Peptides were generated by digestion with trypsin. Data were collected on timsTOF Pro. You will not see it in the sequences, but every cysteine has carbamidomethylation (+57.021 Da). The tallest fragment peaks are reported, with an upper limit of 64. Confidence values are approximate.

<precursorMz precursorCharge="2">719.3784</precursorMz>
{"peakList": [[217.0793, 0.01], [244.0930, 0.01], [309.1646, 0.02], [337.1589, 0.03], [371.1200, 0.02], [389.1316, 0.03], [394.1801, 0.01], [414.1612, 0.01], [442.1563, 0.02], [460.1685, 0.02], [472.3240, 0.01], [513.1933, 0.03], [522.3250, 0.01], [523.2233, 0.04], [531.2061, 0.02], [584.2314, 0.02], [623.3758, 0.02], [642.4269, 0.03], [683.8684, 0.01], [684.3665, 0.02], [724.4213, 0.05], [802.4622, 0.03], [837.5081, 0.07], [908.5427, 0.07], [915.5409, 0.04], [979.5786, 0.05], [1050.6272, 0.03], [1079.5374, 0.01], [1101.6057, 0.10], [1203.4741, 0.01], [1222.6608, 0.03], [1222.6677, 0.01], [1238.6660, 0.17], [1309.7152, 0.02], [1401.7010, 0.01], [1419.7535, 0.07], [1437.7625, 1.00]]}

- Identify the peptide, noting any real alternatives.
  AGAHGELCGLLAIR
Estimated confidence: fairly confident
Other possibilities: n/a

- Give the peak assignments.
  * 1437.7625 = p
* 1238.6660 = y11
* 1101.6057 = y10
* 523.2233 = b6
* 915.5409 = y8
* 802.4622 = y7
* 337.1589 = b4
* 642.4269 = y6
* 1309.7152 = y12
* 309.1646 = a4
* 684.3665 = y13²⁺ M+1
* 683.8684 = y13²⁺
* 1079.5374 = b11
* 394.1801 = b5
* 472.3240 = y4